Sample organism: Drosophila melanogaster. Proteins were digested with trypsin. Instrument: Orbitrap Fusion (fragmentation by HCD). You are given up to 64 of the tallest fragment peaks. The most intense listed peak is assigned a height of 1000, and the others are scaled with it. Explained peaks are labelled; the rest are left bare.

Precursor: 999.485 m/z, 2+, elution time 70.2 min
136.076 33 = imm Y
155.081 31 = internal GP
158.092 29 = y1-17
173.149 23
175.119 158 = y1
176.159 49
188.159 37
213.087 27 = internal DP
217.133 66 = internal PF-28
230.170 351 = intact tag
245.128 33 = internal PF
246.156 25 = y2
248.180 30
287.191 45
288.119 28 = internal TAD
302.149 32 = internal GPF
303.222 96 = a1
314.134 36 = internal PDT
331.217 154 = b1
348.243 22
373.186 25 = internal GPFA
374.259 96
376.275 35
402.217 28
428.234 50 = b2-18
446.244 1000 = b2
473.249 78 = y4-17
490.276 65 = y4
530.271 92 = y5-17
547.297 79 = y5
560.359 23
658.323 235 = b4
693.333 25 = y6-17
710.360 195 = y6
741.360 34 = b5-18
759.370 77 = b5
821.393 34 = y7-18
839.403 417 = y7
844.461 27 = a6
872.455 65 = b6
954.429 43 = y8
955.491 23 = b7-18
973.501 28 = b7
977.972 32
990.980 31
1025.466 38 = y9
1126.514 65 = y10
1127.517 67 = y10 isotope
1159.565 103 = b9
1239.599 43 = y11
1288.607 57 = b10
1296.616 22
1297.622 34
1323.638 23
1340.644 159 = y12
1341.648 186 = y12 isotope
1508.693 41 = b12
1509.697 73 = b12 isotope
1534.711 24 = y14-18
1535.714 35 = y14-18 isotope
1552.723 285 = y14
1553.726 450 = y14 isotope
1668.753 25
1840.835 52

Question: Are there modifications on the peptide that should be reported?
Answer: Yes. Reportable: a TMT 6/10/11-plex tag on the N-terminus.

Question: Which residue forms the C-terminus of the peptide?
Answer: Residue: arginine (R).

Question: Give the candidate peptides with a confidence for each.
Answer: (+229.16)-TDPDTLTADEYGPFAR - high, 99%

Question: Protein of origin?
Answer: C-1-tetrahydrofolate synthase, cytoplasmic (pug, O96553), residues 538 to 553; the same sequence is also encoded elsewhere (other genes: 1).

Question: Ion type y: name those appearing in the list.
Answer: y1, y2, y4, y5, y6, y7, y8, y9, y10, y11, y12 and y14.